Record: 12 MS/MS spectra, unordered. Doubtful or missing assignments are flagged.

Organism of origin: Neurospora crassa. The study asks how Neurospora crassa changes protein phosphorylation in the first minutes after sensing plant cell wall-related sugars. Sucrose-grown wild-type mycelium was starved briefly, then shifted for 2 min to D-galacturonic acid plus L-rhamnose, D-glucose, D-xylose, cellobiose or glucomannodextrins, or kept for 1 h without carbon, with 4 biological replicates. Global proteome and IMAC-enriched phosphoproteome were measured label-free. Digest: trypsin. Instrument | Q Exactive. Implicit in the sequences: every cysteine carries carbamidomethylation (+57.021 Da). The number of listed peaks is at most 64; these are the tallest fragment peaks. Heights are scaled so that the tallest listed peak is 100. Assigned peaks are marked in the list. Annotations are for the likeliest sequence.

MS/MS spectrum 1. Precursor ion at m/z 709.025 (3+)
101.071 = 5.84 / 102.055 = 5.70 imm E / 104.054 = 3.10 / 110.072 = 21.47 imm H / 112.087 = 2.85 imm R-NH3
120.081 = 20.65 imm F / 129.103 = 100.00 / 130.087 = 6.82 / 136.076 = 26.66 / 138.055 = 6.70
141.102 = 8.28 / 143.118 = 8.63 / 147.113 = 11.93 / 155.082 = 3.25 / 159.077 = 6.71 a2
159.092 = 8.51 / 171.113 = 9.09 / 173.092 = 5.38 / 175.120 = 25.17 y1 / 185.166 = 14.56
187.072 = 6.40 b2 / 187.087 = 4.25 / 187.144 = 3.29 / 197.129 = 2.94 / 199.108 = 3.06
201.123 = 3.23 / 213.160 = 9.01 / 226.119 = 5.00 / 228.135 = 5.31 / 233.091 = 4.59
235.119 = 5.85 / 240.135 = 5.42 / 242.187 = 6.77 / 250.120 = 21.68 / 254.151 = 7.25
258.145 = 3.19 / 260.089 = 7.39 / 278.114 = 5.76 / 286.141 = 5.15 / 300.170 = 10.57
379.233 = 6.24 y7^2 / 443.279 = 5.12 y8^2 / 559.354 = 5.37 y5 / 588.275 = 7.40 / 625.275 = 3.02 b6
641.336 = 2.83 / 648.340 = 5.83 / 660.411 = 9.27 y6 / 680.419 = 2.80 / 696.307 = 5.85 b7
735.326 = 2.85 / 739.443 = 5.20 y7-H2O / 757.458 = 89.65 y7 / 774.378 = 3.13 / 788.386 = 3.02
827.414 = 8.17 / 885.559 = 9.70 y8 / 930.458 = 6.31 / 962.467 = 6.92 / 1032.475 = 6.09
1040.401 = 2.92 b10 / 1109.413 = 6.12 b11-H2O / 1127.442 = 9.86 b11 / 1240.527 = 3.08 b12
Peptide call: GEFGPHANDDSIKPTASLIR
Estimated confidence: 99%

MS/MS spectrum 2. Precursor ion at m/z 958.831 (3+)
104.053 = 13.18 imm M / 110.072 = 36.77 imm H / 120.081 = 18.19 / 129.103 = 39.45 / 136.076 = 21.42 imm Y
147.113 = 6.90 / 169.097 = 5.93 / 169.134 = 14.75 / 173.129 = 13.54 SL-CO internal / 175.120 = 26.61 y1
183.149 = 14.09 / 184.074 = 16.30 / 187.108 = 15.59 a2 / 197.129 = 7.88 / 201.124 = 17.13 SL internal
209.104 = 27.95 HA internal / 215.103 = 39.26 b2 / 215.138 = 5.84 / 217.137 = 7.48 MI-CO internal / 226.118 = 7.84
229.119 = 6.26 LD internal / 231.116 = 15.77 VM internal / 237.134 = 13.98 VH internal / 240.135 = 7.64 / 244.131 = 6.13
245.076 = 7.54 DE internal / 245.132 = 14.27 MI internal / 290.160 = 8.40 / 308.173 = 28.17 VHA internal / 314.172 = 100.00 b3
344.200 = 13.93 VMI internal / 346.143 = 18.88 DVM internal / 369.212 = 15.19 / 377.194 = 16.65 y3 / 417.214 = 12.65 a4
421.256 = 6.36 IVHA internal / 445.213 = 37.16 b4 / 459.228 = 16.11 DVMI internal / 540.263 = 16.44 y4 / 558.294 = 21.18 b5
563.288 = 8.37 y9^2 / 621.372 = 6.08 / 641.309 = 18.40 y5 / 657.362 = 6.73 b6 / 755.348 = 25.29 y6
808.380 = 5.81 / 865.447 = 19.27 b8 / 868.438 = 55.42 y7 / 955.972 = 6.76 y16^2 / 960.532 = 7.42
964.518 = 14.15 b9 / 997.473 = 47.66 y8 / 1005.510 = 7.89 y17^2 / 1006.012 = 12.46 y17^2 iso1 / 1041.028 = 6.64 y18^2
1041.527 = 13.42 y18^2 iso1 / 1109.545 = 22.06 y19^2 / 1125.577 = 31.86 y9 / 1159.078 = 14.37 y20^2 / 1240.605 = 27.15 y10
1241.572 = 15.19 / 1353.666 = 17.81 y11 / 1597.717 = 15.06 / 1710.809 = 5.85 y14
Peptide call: VDVMIVHAVSLLDELDKELNTYAMR
Estimated confidence: 99%

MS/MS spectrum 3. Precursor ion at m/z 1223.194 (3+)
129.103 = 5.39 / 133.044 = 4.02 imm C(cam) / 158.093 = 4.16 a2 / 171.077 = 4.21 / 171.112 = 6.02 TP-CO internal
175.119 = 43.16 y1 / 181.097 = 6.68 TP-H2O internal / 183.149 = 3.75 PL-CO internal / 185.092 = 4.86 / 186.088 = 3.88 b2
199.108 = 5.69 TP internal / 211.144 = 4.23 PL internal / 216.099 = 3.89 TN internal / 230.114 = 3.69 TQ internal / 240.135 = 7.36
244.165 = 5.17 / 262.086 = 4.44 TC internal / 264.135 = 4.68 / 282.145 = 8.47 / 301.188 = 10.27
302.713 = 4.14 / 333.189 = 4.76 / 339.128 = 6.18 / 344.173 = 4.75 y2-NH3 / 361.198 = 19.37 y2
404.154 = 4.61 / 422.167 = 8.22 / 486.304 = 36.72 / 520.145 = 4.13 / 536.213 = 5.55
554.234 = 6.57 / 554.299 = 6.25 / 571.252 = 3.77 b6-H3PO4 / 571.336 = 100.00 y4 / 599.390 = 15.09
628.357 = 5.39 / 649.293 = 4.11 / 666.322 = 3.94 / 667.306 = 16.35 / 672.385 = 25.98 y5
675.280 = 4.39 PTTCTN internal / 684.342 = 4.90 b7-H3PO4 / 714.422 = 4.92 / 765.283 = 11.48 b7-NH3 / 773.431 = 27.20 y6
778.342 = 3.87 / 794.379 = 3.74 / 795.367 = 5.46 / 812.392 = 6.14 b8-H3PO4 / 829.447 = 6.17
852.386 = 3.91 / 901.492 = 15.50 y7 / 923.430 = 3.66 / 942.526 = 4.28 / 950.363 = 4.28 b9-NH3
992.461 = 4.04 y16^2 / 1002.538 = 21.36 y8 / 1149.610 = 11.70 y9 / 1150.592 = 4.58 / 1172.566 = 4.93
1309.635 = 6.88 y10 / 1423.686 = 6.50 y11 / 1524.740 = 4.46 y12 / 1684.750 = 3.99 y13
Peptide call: QGS[+79.9663]TTNLQGAAGNSTDTPTTCTNCFTQTTPLWR
Estimated confidence: 45%
Alternative assignments: QGSTT[+79.9663]NLQGAAGNSTDTPTTCTNCFTQTTPLWR (confidence 25%); QGST[+79.9663]TNLQGAAGNSTDTPTTCTNCFTQTTPLWR (confidence 25%)

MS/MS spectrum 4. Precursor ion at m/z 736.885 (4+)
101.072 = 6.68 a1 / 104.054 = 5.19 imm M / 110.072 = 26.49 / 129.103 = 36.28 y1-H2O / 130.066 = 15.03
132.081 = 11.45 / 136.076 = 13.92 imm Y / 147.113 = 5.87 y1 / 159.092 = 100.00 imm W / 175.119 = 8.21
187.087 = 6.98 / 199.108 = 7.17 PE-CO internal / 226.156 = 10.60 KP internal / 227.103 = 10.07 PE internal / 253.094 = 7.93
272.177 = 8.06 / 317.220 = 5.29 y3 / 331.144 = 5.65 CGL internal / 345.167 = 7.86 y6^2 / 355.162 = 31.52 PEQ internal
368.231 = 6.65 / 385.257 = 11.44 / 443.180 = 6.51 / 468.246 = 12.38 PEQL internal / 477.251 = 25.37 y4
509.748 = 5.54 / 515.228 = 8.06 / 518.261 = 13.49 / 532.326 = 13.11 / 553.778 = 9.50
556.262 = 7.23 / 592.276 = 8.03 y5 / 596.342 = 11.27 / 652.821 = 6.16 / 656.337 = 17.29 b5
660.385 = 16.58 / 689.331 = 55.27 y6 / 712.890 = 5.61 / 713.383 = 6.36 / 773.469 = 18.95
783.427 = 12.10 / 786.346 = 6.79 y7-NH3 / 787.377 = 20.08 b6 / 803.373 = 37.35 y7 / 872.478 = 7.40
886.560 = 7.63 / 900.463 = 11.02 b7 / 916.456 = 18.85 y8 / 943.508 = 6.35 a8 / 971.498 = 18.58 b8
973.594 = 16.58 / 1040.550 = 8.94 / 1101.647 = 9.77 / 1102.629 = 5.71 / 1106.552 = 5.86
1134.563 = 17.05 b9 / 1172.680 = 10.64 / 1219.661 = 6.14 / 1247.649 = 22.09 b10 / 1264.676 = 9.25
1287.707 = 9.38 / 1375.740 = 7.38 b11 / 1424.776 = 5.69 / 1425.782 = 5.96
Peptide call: QRIEEMLAYLKPEQLWINPDCGLK
Estimated confidence: 99%

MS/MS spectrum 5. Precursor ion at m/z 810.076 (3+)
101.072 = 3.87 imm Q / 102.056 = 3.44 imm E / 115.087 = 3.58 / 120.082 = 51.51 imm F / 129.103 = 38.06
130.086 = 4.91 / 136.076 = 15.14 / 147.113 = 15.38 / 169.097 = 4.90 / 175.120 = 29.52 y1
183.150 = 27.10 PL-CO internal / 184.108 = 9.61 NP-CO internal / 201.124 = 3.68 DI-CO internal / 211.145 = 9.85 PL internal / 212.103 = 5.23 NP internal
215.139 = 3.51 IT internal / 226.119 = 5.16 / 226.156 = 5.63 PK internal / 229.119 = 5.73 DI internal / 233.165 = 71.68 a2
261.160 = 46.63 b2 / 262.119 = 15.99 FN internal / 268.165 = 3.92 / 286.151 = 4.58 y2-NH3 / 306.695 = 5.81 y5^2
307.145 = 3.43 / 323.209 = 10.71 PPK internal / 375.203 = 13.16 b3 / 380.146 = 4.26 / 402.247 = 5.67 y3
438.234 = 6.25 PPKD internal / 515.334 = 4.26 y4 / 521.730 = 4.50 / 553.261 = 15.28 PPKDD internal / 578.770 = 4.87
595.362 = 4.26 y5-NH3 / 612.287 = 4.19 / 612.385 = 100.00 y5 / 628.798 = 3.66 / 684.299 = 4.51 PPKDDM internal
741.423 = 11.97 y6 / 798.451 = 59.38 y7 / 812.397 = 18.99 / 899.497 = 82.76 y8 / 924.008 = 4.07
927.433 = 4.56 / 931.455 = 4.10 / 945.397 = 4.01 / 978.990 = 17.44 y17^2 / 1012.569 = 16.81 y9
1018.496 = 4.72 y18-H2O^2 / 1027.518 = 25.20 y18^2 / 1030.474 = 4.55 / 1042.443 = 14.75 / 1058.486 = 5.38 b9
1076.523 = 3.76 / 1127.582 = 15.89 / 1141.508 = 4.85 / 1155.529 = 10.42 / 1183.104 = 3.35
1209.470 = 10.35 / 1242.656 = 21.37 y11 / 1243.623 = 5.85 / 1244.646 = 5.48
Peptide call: IFNPPKDDMKDDITGEPLVQR
Estimated confidence: 99%

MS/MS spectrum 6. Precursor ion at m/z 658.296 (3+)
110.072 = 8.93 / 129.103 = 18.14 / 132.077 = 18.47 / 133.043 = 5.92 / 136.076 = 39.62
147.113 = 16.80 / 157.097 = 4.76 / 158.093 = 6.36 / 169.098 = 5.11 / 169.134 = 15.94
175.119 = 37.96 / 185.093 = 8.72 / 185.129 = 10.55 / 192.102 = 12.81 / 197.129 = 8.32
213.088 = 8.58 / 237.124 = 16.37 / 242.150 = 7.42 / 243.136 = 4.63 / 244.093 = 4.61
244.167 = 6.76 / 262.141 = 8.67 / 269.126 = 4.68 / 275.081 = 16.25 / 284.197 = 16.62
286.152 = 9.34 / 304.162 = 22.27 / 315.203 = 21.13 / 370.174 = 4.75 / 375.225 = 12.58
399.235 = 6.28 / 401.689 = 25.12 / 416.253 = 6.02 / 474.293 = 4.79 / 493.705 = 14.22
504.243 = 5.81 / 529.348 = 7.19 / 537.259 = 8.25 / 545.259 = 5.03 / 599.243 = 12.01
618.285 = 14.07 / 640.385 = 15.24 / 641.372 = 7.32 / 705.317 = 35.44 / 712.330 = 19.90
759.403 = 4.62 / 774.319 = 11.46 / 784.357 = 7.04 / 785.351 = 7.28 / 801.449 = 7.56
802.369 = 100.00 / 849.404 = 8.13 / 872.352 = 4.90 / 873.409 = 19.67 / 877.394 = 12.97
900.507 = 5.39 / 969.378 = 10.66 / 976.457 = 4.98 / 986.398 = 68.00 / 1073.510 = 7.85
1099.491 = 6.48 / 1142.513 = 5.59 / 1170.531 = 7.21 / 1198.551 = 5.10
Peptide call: unassigned

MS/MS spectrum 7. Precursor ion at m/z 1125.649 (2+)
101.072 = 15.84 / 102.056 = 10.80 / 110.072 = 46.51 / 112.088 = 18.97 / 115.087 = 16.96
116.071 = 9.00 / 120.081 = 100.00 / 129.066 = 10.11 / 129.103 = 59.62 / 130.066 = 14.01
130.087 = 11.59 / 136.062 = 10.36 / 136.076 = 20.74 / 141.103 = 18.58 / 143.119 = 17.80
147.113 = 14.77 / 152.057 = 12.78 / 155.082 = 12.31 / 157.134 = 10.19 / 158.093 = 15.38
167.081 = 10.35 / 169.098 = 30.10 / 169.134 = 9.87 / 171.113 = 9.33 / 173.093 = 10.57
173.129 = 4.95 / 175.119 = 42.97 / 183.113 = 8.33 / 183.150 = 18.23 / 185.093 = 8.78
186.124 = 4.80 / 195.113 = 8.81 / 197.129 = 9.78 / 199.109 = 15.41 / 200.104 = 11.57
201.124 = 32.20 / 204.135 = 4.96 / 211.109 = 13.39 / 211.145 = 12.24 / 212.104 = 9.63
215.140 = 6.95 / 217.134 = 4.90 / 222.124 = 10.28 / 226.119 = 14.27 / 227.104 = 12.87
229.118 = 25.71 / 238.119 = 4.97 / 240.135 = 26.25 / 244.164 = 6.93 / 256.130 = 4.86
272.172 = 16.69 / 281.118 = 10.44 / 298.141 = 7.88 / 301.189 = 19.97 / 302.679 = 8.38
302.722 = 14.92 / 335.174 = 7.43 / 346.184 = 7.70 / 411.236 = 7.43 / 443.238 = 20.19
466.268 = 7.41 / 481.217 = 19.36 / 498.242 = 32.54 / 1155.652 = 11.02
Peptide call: unknown

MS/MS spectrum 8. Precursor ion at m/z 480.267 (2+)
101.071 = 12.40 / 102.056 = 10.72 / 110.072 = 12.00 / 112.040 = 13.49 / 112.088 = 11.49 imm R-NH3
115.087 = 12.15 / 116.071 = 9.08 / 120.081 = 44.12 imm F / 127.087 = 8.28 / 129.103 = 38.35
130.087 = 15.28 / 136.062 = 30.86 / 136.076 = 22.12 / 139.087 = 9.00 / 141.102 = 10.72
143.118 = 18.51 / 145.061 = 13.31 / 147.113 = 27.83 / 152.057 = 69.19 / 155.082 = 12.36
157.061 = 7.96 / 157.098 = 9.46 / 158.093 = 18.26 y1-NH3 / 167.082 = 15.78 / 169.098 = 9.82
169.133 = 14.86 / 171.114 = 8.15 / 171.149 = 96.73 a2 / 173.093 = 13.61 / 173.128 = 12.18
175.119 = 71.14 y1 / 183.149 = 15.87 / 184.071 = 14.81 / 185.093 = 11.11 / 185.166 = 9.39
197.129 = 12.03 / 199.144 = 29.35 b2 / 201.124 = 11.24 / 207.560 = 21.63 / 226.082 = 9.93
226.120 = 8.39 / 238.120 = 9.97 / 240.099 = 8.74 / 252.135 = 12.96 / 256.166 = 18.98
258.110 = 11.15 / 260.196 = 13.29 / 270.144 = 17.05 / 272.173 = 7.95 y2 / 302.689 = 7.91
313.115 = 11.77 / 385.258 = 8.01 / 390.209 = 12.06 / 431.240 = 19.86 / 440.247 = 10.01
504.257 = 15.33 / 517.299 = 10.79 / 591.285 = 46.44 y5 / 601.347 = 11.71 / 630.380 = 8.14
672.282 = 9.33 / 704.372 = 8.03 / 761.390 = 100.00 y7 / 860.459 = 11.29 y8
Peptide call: VVAVFDGPR
Estimated confidence: 50%
Alternative assignments: something unlisted (confidence 50%)

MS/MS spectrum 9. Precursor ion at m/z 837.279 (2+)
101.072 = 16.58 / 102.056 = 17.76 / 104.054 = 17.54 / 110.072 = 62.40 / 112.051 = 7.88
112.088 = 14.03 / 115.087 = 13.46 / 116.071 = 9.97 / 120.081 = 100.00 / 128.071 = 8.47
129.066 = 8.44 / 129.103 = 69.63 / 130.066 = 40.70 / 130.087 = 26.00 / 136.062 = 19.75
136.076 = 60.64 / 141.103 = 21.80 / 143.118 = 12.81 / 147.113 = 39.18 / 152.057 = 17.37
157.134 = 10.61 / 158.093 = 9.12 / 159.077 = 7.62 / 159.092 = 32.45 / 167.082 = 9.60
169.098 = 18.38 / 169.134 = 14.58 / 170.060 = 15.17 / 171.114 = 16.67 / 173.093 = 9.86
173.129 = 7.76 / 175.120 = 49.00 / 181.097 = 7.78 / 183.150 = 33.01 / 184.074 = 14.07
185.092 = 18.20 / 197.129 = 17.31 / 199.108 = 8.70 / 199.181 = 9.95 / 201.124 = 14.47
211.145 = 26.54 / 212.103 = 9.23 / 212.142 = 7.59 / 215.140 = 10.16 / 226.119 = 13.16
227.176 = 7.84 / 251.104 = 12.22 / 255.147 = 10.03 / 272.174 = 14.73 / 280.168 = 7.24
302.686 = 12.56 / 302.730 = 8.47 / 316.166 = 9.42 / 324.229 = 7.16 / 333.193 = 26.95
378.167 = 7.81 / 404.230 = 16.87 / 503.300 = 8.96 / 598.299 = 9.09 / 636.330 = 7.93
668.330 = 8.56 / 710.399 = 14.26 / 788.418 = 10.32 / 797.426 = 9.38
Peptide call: no confident match

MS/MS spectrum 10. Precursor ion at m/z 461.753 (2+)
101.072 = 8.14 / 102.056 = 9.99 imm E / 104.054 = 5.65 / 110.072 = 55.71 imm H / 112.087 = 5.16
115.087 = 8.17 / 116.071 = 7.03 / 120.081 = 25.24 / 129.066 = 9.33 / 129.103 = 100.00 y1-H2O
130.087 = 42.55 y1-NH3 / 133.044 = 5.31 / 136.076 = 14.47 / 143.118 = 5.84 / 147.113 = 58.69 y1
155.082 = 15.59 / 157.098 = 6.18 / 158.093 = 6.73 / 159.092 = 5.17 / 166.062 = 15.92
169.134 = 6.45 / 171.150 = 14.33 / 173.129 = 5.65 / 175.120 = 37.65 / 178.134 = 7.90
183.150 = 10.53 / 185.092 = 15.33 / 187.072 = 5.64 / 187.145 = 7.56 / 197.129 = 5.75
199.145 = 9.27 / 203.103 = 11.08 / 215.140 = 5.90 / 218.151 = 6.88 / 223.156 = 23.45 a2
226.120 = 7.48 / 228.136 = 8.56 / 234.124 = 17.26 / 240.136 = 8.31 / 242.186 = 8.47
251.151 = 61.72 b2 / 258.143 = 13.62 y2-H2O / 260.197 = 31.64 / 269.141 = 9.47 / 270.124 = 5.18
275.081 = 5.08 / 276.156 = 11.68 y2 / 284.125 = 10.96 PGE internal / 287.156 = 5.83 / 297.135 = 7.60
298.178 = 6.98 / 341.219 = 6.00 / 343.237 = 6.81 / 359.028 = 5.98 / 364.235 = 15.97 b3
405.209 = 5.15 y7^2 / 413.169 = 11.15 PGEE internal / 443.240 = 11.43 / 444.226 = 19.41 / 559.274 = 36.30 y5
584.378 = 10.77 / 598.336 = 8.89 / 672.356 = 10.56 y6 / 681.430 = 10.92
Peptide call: LHLPGEEK
Estimated confidence: 80%
Alternative assignments: something unlisted (confidence 20%)

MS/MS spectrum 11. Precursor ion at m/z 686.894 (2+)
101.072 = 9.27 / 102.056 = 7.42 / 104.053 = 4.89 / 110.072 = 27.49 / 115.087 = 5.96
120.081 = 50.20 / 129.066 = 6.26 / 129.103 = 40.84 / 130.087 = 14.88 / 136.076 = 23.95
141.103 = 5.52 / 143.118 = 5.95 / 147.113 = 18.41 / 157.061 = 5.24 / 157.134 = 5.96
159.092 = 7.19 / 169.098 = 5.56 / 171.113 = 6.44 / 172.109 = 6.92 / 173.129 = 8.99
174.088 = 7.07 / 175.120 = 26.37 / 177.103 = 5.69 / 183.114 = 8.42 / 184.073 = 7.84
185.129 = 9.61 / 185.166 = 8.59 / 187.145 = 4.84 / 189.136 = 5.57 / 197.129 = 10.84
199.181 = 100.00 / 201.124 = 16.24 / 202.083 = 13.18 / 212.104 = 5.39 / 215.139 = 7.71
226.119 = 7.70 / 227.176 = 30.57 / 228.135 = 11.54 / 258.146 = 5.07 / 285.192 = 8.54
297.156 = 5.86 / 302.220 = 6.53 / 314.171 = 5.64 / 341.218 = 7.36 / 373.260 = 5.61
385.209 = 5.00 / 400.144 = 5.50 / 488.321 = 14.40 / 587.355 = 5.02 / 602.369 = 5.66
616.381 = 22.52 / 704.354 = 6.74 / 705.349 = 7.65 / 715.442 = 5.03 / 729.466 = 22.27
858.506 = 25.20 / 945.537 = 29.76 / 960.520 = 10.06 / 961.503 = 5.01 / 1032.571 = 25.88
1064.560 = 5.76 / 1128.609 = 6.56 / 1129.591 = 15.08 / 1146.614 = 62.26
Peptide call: none found

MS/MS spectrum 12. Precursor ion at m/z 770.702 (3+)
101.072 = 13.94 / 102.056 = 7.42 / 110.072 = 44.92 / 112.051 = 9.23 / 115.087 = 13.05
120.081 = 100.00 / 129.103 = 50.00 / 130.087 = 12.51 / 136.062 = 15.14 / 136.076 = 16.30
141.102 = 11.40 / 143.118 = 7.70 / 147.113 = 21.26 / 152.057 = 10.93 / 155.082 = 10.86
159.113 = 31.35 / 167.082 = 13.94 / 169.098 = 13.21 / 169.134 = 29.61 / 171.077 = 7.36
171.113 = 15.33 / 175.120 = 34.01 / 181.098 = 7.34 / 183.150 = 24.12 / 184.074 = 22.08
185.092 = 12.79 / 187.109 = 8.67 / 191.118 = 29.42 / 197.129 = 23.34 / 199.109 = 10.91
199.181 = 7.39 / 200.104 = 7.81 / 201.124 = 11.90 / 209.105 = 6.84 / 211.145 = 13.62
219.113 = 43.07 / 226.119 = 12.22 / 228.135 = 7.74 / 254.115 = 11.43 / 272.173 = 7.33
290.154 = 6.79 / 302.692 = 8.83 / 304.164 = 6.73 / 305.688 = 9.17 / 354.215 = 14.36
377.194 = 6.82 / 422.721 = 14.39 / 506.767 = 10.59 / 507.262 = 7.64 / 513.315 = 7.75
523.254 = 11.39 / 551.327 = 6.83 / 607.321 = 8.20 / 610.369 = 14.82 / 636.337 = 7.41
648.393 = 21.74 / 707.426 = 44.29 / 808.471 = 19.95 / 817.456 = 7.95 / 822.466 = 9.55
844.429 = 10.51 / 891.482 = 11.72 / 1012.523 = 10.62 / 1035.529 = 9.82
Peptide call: no confident match